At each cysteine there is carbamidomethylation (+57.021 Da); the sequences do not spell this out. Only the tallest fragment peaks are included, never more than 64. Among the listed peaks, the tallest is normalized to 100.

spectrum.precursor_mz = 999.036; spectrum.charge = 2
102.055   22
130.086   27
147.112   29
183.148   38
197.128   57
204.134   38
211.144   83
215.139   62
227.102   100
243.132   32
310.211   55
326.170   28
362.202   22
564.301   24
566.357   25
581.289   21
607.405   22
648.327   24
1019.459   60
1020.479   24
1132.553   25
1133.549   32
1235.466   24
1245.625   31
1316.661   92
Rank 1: EIEPLVALIDQQSQASAGK (confidence 0.99)
Chemical formula: C86H145N23O31
Calculated monoisotopic mass: 1996.0477 Da
Share of listed intensity explained: 80%
Bond coverage: 9 of 18
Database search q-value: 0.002
Explained peaks: a1 (102.06); y1-NH3 (130.09); y1 (147.11); PL-CO internal (183.15); y2 (204.13); PL internal (211.14); a2 (215.14); EP internal (227.10); b2 (243.13); PLV internal (310.21); y4 (362.20); b5-H2O (564.30); y7 (648.33); y10 (1019.46); y11 (1132.55); y11 isotope (1133.55); y12 (1245.63); y13 (1316.66)

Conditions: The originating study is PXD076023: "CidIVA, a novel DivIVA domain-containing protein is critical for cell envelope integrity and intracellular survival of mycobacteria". Conditions of this sample: organism: Mycobacterium smegmatis; material: cell lysate immunoprecipitate; treatment: anti-FLAG pull-down; time: 12 h growth. Cleaved with trypsin. Mass spectrometer: orbitrap. Fragmentation method: HCD.